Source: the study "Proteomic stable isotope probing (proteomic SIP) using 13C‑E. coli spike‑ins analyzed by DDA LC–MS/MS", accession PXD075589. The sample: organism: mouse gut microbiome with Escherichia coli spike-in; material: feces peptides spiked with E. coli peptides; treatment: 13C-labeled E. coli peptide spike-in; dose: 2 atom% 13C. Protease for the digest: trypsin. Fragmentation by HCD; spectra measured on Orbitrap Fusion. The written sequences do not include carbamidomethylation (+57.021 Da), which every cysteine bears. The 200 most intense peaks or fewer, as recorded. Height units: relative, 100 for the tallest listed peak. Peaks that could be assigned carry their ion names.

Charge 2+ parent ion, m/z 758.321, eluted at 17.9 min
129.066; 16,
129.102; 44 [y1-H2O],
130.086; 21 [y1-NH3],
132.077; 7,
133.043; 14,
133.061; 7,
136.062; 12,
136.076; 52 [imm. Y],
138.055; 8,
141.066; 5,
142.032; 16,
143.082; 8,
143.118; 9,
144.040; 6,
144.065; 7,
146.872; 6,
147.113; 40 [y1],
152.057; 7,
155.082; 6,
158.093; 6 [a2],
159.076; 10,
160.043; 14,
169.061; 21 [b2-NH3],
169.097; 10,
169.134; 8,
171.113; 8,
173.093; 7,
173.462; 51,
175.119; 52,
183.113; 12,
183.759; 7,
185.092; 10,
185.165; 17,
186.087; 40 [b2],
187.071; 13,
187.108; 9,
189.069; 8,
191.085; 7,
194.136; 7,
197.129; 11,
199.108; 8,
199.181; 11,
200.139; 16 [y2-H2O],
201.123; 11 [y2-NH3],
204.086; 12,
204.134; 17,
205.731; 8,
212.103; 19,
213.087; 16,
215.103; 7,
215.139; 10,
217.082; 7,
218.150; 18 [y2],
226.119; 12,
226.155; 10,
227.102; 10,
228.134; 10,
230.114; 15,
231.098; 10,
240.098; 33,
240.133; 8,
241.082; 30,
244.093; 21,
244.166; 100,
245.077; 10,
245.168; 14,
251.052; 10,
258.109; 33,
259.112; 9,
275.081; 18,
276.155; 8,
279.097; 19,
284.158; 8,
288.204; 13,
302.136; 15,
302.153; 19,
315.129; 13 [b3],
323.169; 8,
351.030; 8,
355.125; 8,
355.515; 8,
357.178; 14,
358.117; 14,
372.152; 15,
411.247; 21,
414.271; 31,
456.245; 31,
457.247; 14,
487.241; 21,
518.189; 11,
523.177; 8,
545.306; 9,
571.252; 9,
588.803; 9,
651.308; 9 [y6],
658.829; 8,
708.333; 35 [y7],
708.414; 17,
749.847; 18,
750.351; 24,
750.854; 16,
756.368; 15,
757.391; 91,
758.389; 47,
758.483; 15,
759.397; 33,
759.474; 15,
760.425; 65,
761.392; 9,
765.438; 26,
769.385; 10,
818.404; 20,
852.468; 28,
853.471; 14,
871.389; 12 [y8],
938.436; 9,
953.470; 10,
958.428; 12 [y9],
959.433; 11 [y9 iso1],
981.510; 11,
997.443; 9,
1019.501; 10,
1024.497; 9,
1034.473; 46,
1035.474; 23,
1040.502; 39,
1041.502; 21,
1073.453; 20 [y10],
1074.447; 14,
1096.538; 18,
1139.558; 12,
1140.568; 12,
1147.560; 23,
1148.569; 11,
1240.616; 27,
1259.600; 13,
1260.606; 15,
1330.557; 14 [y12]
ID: GQEQDSYGGNFDAK
P(correct): 0.99
Monoisotopic mass: 1514.6274 Da; Explained intensity: 17%; Bonds covered: 9 of 13; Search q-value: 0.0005; Specificity: one end was not made by the enzyme; Residues whose order the peaks leave open: G1-Q2, G9-D12